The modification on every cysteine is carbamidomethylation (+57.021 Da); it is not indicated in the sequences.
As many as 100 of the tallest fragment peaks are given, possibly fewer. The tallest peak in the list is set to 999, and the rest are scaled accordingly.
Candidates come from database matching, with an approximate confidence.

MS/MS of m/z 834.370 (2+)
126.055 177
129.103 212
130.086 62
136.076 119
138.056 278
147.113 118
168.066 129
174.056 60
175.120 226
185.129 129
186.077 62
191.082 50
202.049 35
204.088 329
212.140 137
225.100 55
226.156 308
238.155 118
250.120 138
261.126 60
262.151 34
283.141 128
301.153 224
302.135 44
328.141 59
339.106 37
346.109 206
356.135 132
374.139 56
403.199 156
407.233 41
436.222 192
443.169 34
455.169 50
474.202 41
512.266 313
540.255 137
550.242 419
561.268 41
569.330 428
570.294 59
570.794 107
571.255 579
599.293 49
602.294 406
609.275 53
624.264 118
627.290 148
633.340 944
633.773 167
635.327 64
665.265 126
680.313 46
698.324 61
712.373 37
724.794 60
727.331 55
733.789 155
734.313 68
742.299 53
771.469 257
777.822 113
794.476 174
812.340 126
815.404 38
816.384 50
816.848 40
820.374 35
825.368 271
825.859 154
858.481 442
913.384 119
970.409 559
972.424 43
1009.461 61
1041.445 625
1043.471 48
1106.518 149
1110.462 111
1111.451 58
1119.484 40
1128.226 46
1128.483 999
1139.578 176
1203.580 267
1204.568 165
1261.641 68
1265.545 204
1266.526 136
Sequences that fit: {"LAW[+31.9898]HSAGTFDCQSR": "90%"}
Modifications: dioxidation on W3; Theoretical neutral mass: 1666.7158 Da; Intensity explained: 39%; Protein match: L-ascorbate peroxidase 1, cytosolic (APX1, Q05431); Observed mass: 1666.725 Da; Residues whose order the peaks leave open: C11-Q12
Peak labels: 175.120 [y1], 262.151 [y2], 550.242 [y4], 665.265 [y5], 812.340 [y6], 913.384 [y7], 970.409 [y8], 1041.445 [y9], 1128.483 [y10], 1265.545 [y11], 742.299 [y12²⁺], 777.822 [y13²⁺], 185.129 [b2], 403.199 [b3], 540.255 [b4], 627.290 [b5], 698.324 [b6], 1110.462 [y10-H2O], 1111.451 [y10-NH3], 624.264 [y11-H2O²⁺], 733.789 [y12-NH3²⁺], 609.275 [b5-H2O], 680.313 [b6-H2O], 512.266 [a4], 599.293 [a5], 825.368 [precursor-H2O²⁺], 825.859 [precursor-NH3²⁺], 443.169 [internal-W[+31.9898]HS]

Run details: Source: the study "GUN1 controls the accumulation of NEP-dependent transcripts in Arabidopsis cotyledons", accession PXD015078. Derived from Arabidopsis thaliana. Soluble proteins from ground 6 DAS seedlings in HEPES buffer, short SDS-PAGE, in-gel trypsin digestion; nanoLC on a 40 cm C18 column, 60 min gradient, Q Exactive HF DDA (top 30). Sample conditions: strain: Col-0; genotype: wild type; material: seedlings (cotyledons); treatment: lincomycin; time: 6 days after sowing; extract: soluble protein fraction. Proteins were proteolysed with trypsin.